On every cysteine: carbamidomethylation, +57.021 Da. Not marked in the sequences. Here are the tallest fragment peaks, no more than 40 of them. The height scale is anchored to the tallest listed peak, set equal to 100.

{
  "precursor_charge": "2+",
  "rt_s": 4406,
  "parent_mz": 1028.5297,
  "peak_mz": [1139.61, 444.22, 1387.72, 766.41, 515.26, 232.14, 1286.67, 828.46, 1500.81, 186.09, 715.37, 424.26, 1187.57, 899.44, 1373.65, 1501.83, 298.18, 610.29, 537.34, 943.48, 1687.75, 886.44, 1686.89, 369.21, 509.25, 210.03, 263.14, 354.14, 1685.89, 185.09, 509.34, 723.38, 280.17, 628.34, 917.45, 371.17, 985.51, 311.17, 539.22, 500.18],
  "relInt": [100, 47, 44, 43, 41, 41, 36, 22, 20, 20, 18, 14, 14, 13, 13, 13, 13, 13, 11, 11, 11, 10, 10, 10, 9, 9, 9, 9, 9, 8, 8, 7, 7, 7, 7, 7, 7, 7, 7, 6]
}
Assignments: 232.14 = y2 +GR | 444.22 = y4 +PD | 515.26 = y5 +A | 628.34 = y6 +I | 715.37 = y7 +S | 828.46 = y8 +L | 943.48 = y9 +D | 1139.61 = y11 +PV | 1286.67 = y12 +F | 1387.72 = y13 +T | 1500.81 = y14 +L | 1685.89 = y16 +GQ | 186.09 = b2 +GQ | 371.17 = b4 +GQ | 917.45 = b9 | 354.14 = b4-NH3 | 539.22 = b6-NH3 | 899.44 = b9-H2O | 369.21 = int(SIAP) | 1686.89 = y16+i
Best match: GQGQGQLTFPVDLSIAPDGR
Estimated probability: 99%
Monoisotopic mass: 2055.0385 Da; Mass error: +3.1 ppm; Backbone bonds with an ion: 13 of 19; Species: Porites lobata; Measured neutral mass: 2055.045 Da; Residues the ladder does not order: G1-Q2, G3-Q4, G5-Q6, P10-V11, P17-D18, G19-R20

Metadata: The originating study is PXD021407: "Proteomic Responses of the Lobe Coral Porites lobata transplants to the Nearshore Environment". Sample organism: Porites lobata. Sample conditions: material: coral fragment; extract: host S9 post-mitochondrial protein fraction, tryptic digest. Enzymatic digestion was performed using trypsin. Note that the data were acquired on Q Exactive with HCD fragmentation.